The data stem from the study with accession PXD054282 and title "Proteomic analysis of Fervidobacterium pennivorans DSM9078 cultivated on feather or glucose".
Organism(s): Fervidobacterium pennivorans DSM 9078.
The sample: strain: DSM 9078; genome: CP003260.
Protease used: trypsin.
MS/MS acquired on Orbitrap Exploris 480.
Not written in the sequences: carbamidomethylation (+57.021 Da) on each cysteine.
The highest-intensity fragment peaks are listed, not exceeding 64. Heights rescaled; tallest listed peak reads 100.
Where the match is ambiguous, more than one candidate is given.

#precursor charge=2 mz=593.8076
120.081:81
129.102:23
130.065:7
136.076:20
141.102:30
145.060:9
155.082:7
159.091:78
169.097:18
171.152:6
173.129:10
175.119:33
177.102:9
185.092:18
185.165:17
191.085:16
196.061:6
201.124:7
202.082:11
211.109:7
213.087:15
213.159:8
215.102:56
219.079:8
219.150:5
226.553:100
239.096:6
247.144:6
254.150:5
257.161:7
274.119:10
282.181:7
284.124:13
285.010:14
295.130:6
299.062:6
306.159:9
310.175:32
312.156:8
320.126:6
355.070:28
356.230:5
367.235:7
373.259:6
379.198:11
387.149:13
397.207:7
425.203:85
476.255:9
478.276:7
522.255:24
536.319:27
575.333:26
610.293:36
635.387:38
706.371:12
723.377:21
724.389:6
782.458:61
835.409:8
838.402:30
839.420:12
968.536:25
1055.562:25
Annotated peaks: F immonium (120.08); Y immonium (136.08); W immonium (159.09); y1 (175.12); a2 (191.09); b2 (219.08); y2-NH3 (257.16); y3-NH3 (356.23); y3 (373.26); b3-H2O (387.15); y7-NH3++ (476.26); y4 (536.32); y5 (635.39); y6 (782.46); y7 (968.54); y8 (1055.56)
Potential peptides:
* MSWFVYVVR (very strong, 99%)
Monoisotopic mass: 1185.6005 Da | Precursor error: +0.1 ppm | Explained intensity: 36% | Cleavages seen: 7 of 8 | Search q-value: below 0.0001 | Observed mass: 1185.601 Da